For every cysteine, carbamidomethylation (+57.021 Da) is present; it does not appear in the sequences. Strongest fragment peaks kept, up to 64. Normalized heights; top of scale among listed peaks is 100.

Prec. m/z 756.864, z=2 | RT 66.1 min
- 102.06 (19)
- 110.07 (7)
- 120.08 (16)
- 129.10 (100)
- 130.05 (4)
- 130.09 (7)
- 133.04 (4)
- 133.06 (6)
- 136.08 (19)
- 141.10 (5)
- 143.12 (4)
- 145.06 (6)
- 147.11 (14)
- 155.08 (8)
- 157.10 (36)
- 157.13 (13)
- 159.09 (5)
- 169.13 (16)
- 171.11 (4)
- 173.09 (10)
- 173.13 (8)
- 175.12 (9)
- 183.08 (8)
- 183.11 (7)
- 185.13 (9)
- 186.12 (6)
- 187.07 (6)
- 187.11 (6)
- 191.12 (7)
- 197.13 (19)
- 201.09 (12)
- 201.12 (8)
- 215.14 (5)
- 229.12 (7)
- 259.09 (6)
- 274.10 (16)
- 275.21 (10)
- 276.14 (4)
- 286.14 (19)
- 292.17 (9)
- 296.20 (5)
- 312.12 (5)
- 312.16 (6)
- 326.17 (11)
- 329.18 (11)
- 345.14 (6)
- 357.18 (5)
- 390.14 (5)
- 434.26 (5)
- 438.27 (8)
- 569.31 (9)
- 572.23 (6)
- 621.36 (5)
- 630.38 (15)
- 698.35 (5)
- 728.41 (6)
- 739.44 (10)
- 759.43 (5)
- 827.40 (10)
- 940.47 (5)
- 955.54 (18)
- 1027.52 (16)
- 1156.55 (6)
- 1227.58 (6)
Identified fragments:
* 102.06 = E immonium
* 129.10 = a2
* 130.09 = y1-NH3
* 136.08 = Y immonium
* 147.11 = y1
* 157.10 = b2
* 173.09 = internal-EA-CO
* 173.13 = internal-SI-CO
* 183.08 = internal-EA-H2O
* 183.11 = internal-SI-H2O
* 201.09 = internal-EA
* 201.12 = internal-SI
* 229.12 = internal-VE
* 259.09 = internal-EE
* 275.21 = y2
* 286.14 = b3
* 292.17 = internal-YK
* 329.18 = a4
* 357.18 = b4
* 390.14 = internal-EEM
* 438.27 = y3
* 569.31 = y4
* 698.35 = y5
* 827.40 = y6
* 1027.52 = y8
* 1156.55 = y9
Potential peptides: {"GVEAESIEEMYKK": "99%"}
Modified residues: none; Formula: C65H105N15O24S; Calculated mass: 1511.7178 Da; Matched intensity: 56%; Backbone bonds with an ion: 10 of 12; Precursor neutral mass: 1511.713 Da

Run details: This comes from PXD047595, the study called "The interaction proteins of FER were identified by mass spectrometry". The sample was sourced from Arabidopsis thaliana. Sample details: genotype: FER-GFP transgenic; treatment: FER-GFP pull-down. Cleavage enzyme: trypsin. MS/MS on Q Exactive Plus, fragmentation by HCD.